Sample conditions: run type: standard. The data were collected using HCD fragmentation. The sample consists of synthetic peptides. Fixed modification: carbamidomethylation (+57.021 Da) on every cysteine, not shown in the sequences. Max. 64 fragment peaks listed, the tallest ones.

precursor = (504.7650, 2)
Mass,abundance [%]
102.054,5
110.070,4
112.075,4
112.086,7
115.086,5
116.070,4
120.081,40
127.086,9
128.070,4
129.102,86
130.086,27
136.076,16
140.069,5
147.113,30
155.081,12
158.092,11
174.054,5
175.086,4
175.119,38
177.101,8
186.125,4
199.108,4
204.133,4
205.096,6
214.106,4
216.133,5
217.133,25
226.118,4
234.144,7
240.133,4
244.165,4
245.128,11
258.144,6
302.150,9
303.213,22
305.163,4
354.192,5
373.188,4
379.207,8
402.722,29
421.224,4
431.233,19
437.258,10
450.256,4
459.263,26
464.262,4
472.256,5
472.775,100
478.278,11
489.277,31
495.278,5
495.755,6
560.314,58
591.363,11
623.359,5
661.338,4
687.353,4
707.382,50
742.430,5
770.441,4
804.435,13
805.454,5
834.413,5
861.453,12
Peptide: FGPFAGEKR
Probability: 99%
Lower-ranked matches: none in contention
Modifications: none; Formula: C47H69N13O12; Calculated mass: 1007.5189 Da; Precursor mass error: -3.4 ppm; Bonds covered: 7 of 8; Order taken from the database: G6-E7
Peaks accounted for: 102.05 Imm-E | 112.09 Imm-R-NH3 | 120.08 Imm-F | 127.09 int. GP-CO | 155.08 int. GP | 158.09 y1-NH3 | 175.12 y1 | 177.10 a2 | 205.10 b2 | 217.13 int. PF-CO | 240.13 int. EK-H2O | 245.13 int. PF | 258.14 int. EK | 302.15 b3 | 303.21 y2 | 354.19 y6²⁺ | 373.19 int. GPFA | 402.72 y7²⁺ | 431.23 y8²⁺ | 489.28 y4 | 560.31 y5 | 707.38 y6 | 804.44 y7 | 834.41 b8 | 861.45 y8